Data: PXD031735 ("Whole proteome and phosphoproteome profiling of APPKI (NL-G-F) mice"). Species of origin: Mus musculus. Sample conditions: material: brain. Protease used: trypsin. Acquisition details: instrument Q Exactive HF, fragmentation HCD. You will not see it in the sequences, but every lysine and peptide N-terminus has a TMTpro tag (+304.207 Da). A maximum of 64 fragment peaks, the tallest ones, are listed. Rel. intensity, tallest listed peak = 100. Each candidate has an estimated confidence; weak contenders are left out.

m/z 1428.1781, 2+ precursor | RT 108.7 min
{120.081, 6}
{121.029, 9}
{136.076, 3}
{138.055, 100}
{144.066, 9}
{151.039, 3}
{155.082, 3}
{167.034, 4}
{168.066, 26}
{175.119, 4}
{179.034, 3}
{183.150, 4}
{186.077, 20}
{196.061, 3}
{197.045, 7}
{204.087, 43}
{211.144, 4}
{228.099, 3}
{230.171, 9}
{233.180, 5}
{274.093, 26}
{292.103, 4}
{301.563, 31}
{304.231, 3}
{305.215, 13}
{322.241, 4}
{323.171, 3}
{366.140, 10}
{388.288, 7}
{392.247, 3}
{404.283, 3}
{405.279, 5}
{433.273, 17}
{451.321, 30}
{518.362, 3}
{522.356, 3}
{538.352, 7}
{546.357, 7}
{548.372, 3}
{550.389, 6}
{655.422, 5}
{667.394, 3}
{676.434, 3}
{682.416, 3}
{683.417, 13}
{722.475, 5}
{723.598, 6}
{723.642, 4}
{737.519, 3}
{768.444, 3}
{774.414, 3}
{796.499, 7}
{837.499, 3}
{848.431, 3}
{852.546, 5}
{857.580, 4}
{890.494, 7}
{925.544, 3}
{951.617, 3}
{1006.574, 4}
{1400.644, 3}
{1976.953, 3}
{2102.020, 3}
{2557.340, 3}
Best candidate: QLHIEGAS[Phospho]LELS[Phospho]DDDTESK
ID confidence: very likely, 85%
Lower-ranked matches: -
PTMs: phosphorylation on S8 and phosphorylation on S12
Molecular formula: C102[13C]14H191N25[15N]4O49P2
Calculated monoisotopic mass: 2854.3172 Da
Precursor error: +8.6 ppm
Backbone bonds with an ion: 9 of 18
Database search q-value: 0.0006
Source protein: Myosin-10 (Myh10, Q61879)
Stretches of unproven order: G6-D15
Assigned peaks: 451.32 (y1), 433.27 (b1), 305.22 (cleaved tag), 683.42 (b3), 538.35 (y2), 546.36 (b2), 796.50 (b4), 405.28 (a1), 655.42 (a3), 667.39 (y3), 518.36 (a2), 925.54 (b5), 768.44 (y4)